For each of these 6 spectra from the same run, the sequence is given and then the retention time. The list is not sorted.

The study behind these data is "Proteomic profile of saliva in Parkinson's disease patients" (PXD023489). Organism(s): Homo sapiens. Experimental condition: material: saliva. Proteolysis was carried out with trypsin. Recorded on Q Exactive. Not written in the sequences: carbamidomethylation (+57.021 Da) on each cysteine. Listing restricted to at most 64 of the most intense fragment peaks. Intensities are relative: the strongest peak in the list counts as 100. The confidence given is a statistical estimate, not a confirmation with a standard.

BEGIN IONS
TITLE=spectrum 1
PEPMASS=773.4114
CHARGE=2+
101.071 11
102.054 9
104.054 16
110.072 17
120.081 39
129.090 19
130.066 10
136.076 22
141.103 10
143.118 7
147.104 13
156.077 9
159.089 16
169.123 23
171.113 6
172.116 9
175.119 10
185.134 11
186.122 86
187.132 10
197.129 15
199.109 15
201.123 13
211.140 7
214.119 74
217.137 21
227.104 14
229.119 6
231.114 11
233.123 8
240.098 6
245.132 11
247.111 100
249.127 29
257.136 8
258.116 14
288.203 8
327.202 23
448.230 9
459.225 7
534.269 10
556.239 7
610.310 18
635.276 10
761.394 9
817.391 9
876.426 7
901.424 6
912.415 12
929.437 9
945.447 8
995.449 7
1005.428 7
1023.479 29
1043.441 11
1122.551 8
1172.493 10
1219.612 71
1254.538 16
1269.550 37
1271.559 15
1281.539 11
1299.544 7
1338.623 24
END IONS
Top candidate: NVLPVFDNLMQQK
Match probability: 99%
Close rivals: none in contention
Fragment annotation:
| m/z | ion |
|---|---|
| 101.071 | imm Q |
| 104.054 | imm M |
| 120.081 | imm F |
| 186.122 | a2 |
| 214.119 | b2 |
| 327.202 | b3 |
| 459.225 | internal PVFD |
| 534.269 | y4 |
| 610.310 | y10^2 |
| 761.394 | y6 |
| 876.426 | y7 |
| 1023.479 | y8 |
| 1122.551 | y9 |
| 1219.612 | y10 |
Retention time: 135.1 min

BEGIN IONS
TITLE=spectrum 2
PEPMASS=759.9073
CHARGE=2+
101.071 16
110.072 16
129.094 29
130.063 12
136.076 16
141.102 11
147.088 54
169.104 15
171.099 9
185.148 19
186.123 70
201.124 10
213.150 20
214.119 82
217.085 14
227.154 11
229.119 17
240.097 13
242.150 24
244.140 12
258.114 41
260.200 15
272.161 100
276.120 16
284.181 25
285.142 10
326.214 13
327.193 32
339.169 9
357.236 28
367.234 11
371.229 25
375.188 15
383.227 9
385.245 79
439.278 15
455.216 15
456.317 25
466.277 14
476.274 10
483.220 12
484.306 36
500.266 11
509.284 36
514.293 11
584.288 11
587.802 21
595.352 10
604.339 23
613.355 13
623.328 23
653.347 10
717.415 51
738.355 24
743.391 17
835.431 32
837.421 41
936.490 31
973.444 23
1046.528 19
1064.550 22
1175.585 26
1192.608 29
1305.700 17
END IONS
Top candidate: NVIQQVVDNPQHK
Match probability: 99%
Close rivals: none in contention
Fragment annotation:
| m/z | ion |
|---|---|
| 101.071 | imm Q |
| 110.072 | imm H |
| 186.123 | a2 |
| 214.119 | b2 |
| 509.284 | y4 |
| 587.802 | y10-H2O^2 |
| 623.328 | y5 |
| 653.347 | y11^2 |
| 738.355 | y6 |
| 837.421 | y7 |
| 936.490 | y8 |
| 1064.550 | y9 |
| 1175.585 | y10-NH3 |
| 1192.608 | y10 |
| 1305.700 | y11 |
Retention time: 62.3 min

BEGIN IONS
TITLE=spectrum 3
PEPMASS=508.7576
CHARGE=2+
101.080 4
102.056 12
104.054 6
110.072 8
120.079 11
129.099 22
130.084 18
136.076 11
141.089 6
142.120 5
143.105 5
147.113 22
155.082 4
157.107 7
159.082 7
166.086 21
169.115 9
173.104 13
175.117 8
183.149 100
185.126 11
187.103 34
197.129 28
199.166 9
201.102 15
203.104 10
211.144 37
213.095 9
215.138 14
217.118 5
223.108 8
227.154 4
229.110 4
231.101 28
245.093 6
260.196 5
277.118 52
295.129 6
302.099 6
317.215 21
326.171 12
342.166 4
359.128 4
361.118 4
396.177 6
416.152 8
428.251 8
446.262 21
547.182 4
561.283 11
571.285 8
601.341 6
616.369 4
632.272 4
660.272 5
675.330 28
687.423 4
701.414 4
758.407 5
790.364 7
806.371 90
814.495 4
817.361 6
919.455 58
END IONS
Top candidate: PLMNDEGLK
Match probability: 99%
Close rivals: none in contention
Fragment annotation:
| m/z | ion |
|---|---|
| 102.056 | imm E |
| 104.054 | imm M |
| 130.084 | y1-NH3 |
| 147.113 | y1 |
| 183.149 | a2 |
| 211.144 | b2 |
| 260.196 | y2 |
| 302.099 | internal DEG |
| 317.215 | y3 |
| 361.118 | internal MND |
| 428.251 | y4-H2O |
| 446.262 | y4 |
| 561.283 | y5 |
| 675.330 | y6 |
| 806.371 | y7 |
| 919.455 | y8 |
Retention time: 49.8 min

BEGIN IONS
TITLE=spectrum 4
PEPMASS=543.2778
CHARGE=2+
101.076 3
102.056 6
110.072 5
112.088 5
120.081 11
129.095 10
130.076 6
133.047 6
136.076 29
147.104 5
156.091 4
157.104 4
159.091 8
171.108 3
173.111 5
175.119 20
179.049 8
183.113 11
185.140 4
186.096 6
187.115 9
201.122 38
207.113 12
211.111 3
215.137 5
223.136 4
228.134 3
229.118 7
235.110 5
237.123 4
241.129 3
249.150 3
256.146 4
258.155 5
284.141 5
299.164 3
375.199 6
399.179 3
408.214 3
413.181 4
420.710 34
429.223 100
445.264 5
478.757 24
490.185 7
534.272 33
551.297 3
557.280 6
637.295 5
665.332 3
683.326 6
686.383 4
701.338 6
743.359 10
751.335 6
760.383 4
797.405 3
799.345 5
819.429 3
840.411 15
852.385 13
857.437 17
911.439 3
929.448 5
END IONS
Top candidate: EVPWENRR
Match probability: 98%
Close rivals: none in contention
Fragment annotation:
| m/z | ion |
|---|---|
| 102.056 | a1 |
| 112.088 | imm R-NH3 |
| 159.091 | imm W |
| 175.119 | y1 |
| 201.122 | a2 |
| 211.111 | b2-H2O |
| 229.118 | b2 |
| 256.146 | internal PW-CO |
| 284.141 | internal PW |
| 413.181 | internal PWE |
| 420.710 | y6-NH3^2 |
| 429.223 | y6^2 |
| 445.264 | y3 |
| 478.757 | y7^2 |
| 534.272 | p-H2O^2 |
| 557.280 | y4-NH3 |
| 683.326 | internal PWENR |
| 743.359 | y5-NH3 |
| 760.383 | y5 |
| 840.411 | y6-NH3 |
| 857.437 | y6 |
| 911.439 | b7 |
Retention time: 41.3 min

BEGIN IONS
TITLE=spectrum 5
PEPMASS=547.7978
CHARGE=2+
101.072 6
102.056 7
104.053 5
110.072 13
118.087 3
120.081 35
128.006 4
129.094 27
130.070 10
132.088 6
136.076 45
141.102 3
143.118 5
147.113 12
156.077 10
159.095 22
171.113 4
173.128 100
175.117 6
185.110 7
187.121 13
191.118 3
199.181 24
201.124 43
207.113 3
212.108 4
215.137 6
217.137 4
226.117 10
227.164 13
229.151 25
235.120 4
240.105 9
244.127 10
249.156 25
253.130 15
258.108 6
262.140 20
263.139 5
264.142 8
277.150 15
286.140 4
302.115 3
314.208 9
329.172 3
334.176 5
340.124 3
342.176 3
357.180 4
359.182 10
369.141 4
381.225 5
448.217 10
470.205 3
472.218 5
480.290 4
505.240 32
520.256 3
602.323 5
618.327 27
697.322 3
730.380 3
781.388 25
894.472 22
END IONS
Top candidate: SLLYIGWDK
Match probability: 99%
Close rivals: none in contention
Fragment annotation:
| m/z | ion |
|---|---|
| 136.076 | imm Y |
| 143.118 | internal IG-CO |
| 147.113 | y1 |
| 171.113 | internal IG |
| 173.128 | a2 |
| 201.124 | b2 |
| 244.127 | y2-H2O |
| 262.140 | y2 |
| 302.115 | internal WD |
| 314.208 | b3 |
| 334.176 | internal YIG |
| 448.217 | y3 |
| 472.218 | internal IGWD |
| 505.240 | y4 |
| 520.256 | internal YIGW |
| 618.327 | y5 |
| 781.388 | y6 |
| 894.472 | y7 |
Retention time: 116.4 min

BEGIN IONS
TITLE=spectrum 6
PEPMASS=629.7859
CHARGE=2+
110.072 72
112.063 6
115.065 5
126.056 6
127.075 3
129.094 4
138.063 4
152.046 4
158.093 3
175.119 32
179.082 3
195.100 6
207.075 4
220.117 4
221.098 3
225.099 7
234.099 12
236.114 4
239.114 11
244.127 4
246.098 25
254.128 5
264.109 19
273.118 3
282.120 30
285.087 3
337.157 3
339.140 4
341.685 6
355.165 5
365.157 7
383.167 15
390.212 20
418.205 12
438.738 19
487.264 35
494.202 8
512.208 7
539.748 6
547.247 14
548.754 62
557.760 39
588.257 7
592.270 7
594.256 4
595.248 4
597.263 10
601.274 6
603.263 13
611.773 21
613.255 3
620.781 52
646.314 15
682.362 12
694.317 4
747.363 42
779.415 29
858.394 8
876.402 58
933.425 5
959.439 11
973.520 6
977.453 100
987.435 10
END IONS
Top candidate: GSHTETVEQDR
Match probability: 99%
Close rivals: none in contention
Fragment annotation:
| m/z | ion |
|---|---|
| 110.072 | imm H |
| 158.093 | y1-NH3 |
| 175.119 | y1 |
| 225.099 | internal SH |
| 239.114 | internal HT |
| 254.128 | a3 |
| 264.109 | b3-H2O |
| 273.118 | y2-NH3 |
| 282.120 | b3 |
| 365.157 | b4-H2O |
| 383.167 | b4 |
| 418.205 | y3 |
| 494.202 | b5-H2O |
| 512.208 | b5 |
| 547.247 | y4 |
| 548.754 | y9-H2O^2 |
| 557.760 | y9^2 |
| 592.270 | y10-H2O^2 |
| 595.248 | b6-H2O |
| 601.274 | y10^2 |
| 613.255 | b6 |
| 620.781 | p-H2O^2 |
| 646.314 | y5 |
| 694.317 | b7-H2O |
| 747.363 | y6 |
| 858.394 | y7-H2O |
| 876.402 | y7 |
| 959.439 | y8-H2O |
| 977.453 | y8 |
Retention time: 15.5 min